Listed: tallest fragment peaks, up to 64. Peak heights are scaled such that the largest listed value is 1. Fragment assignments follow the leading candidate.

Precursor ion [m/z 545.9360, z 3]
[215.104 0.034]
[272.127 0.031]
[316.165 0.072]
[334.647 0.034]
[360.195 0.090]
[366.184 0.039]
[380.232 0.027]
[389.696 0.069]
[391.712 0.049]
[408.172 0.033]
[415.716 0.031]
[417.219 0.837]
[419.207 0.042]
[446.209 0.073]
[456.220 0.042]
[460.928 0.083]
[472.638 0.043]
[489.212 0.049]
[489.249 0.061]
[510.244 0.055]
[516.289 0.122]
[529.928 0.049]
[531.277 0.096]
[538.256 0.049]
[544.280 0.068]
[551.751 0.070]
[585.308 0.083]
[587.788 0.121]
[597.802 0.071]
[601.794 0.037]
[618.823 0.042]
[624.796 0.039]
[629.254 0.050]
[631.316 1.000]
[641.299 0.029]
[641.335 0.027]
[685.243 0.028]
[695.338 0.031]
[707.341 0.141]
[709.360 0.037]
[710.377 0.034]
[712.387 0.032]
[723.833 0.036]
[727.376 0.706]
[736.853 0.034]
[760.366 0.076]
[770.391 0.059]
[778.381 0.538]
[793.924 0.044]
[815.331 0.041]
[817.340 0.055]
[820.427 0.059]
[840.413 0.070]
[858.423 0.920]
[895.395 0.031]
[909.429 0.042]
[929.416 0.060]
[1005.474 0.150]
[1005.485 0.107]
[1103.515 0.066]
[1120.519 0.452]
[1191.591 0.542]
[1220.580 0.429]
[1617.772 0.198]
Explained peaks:
* 360.195 = y3
* 417.219 = y4
* 516.289 = y5
* 631.316 = y6
* 316.165 = y6++
* 778.381 = y7
* 389.696 = y7++
* 909.429 = y8
* 366.184 = b3
* 727.376 = b5
* 858.423 = b6
* 1005.485 = b7
* 1120.519 = b8
* 760.366 = y7-H2O
* 446.209 = y8-H2O++
* 695.338 = y11-H2O++
* 709.360 = b5-H2O
* 840.413 = b6-H2O
* 551.751 = b8-H2O++
* 215.104 = int DV
Peptide: DLHFK[+86.0368]MFDVGGQR
Confidence in the match: 90%
Mods: hydroxyisobutyrylation on K5
Chemical formula: C73H110N20O21S
Monoisotopic mass: 1634.7875 Da
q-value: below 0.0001
Observed mass: 1634.786 Da
Order taken from the database: D1-H3, F4-K5, G11-R13

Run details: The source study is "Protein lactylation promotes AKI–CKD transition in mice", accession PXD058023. Source species: Mus musculus. Conditions of this sample: material: kidney. Digestion protease: trypsin. Note that the instrument was timsTOF Pro. Multiply charged fragments may be listed at their singly charged m/z, since the data were charge-deconvoluted.